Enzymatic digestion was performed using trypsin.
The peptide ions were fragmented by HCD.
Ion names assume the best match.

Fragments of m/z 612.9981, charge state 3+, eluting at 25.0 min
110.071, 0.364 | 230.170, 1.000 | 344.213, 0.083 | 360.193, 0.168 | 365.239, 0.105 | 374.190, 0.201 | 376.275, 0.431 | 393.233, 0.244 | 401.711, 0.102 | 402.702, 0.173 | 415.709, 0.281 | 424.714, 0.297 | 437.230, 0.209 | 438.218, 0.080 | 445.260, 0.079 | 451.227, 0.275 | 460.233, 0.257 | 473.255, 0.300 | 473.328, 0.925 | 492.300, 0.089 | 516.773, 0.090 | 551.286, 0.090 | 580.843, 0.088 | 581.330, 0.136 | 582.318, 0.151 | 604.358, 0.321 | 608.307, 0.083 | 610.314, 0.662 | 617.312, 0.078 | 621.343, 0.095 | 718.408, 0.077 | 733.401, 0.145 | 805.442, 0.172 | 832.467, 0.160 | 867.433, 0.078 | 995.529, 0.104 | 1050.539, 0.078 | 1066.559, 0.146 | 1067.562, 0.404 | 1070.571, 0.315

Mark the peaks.
y1 +K[TMT6plex] 376.275 | y2 +P 473.328 | y4 +NM 718.408 | y5 +S 805.442 | b1 +[TMT6plex]-N 344.213 | b2 +E 473.255 | b3 +H 610.314 | b4++ +H 374.190 | b5++ +T 424.714 | b6++ +A 460.233 | b7++ +L 516.773 | b9++ +SN 617.312 | b5-H2O++ 415.709 | b6-H2O++ 451.227 | b8-H2O++ 551.286 | b9-H2O++ 608.307 | a2 445.260 | a3 582.318 | Imm-H 110.071 | intact tag 230.170

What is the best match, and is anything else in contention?
[TMT6plex]-NEHHTALSNMPK[TMT6plex] (prob. 0.99)